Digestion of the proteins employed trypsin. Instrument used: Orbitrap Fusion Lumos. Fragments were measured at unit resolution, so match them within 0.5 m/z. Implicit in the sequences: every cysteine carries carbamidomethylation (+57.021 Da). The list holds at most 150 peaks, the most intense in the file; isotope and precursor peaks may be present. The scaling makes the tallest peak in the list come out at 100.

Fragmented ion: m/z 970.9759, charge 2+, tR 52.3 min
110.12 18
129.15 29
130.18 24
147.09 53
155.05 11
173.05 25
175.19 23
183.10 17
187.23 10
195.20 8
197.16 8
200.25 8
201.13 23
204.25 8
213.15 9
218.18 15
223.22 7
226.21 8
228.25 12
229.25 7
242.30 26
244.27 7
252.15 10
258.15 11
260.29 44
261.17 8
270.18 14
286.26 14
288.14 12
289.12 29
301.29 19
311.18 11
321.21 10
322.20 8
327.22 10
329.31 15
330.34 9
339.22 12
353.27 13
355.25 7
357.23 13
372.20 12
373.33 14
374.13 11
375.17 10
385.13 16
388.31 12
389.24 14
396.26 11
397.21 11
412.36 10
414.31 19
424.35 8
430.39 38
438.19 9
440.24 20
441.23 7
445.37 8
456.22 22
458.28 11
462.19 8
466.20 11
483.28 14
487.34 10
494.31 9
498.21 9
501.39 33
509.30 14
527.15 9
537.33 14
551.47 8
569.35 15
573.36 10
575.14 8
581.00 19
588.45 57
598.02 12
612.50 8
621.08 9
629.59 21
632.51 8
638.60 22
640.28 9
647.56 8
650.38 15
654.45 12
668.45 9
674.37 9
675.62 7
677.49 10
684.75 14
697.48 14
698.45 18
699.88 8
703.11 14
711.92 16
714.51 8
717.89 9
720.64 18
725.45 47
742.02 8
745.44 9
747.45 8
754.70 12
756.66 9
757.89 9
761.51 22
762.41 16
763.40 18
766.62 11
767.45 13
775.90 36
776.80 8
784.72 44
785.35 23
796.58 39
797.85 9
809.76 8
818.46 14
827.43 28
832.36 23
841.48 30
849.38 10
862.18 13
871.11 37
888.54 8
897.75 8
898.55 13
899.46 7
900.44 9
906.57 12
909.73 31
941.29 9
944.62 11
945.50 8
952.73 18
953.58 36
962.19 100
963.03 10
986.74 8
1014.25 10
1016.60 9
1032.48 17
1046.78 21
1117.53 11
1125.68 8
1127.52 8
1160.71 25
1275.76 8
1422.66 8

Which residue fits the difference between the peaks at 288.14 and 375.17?
Peak-to-peak difference 87.03; matches serine (S), residue mass 87.03.

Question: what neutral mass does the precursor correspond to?
The neutral mass is 1939.937 Da, from (m/z − 1.00728) × 2.

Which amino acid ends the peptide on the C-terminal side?
Lysine, written K.

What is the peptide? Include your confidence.
EASSGSFDNHLAHSAGLIK [very high]

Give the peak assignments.
110.12 imm. H
129.15 y(1)-H2O+
147.09 y(1)+
183.10 b(2)-H2O+
201.13 b(2)+
260.29 y(2)+
270.18 b(3)-H2O+
288.14 b(3)+
355.25 y(3)-H2O+
357.23 b(4)-H2O+
373.33 y(3)+
375.17 b(4)+
412.36 y(4)-H2O+
414.31 b(5)-H2O+
430.39 y(4)+
501.39 y(5)+
581.00 y(11)++
588.45 y(6)+
638.60 y(12)++
725.45 y(7)+
763.40 b(8)-H2O+
796.58 y(8)+
841.48 b(17)++
871.11 y(17)++
909.73 y(9)+
962.19 precursor-H2O++
1032.48 b(10)+
1046.78 y(10)+
1127.52 b(11)-H2O+
1160.71 y(11)+
1275.76 y(12)+
1422.66 b(14)-H2O+